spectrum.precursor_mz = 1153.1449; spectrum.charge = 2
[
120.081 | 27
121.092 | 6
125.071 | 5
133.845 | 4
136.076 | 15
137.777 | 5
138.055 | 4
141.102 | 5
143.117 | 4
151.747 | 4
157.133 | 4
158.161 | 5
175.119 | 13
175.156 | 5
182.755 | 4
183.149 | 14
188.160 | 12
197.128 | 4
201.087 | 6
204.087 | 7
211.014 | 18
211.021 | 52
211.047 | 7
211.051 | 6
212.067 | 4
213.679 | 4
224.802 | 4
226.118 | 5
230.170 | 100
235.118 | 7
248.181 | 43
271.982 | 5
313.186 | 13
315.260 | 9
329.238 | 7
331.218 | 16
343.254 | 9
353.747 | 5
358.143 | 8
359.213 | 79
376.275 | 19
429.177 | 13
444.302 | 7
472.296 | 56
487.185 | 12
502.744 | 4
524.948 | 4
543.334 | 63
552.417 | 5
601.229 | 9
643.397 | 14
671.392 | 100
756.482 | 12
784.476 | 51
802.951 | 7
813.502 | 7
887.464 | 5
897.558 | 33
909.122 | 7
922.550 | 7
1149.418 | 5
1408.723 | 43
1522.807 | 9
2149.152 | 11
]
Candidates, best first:
1) [+229.1629]-ELAQLLPMEENFLLLFR (99%)
Modifications: a TMT 6/10/11-plex tag on the N-terminus
Monoisotopic mass: 2304.2755 Da
Precursor mass error: -0.1 ppm
Matched intensity: 63%
Precursor neutral mass: 2304.275 Da
Annotated peaks: 120.081: imm(F), 175.119: y1, 230.170: tag ion, 313.186: internal LAQ, 331.218: a1, 358.143: internal PME, 359.213: b1, 444.302: a2, 472.296: b2, 487.185: internal PMEE, 543.334: b3, 601.229: internal PMEEN, 643.397: a4, 671.392: b4, 756.482: a5, 784.476: b5, 897.558: b6, 922.550: y7, 1408.723: y11

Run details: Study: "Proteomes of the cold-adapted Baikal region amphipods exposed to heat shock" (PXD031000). Sample conditions: organism: Eulimnogammarus verrucosus; material: whole body; mixed conditions: heat shock (24.6 °C, 24 h), control 6 °C before and after exposition, pooled reference. Enzyme used for proteolysis: trypsin. For these measurements the instrument was Q Exactive. The software merged each recognised isotope cluster into one peak at charge 1.